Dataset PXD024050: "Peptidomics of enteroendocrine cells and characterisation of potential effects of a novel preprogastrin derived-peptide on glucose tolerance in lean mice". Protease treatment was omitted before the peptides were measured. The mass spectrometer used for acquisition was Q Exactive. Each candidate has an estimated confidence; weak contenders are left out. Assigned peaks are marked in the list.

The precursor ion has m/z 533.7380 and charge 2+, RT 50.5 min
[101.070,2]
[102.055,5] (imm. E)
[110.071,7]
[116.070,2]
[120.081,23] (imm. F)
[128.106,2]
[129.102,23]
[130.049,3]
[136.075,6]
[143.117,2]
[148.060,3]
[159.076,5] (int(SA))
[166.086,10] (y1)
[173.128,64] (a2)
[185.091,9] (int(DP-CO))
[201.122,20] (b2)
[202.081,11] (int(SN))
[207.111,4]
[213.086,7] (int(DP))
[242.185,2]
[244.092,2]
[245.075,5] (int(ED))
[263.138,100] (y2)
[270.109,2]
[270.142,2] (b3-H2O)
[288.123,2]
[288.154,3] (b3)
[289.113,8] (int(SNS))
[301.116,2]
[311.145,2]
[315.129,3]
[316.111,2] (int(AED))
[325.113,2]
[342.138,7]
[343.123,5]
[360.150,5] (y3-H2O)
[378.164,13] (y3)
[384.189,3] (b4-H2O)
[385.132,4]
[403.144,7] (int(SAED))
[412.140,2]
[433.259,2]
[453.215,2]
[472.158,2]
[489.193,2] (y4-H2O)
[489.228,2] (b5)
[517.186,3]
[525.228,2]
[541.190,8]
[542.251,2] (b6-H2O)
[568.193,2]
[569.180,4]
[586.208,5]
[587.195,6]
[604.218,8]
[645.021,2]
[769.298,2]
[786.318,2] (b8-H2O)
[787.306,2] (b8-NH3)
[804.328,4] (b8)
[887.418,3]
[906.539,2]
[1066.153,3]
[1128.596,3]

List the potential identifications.
SISNSAEDPF 0.99

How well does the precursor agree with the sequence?
With a calculated m/z of 533.7380, the error comes to 0.0 ppm.